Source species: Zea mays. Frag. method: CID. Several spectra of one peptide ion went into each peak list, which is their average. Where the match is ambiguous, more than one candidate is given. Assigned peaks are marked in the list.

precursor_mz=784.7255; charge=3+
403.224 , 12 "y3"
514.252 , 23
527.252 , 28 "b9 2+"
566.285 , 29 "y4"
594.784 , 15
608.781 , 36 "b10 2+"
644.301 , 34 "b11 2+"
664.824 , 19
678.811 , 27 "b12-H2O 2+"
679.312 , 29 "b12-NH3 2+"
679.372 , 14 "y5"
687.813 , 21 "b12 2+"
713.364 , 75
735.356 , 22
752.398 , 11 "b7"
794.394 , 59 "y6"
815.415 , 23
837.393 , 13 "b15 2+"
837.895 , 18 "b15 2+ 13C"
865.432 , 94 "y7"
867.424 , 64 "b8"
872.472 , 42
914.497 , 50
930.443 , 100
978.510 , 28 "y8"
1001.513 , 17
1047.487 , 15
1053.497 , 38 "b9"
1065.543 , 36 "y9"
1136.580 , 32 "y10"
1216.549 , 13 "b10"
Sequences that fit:
1. QARPDLADWYASLADLYQQK (confidence 99%)
Order taken from the database: Q1-A7, Q18-K20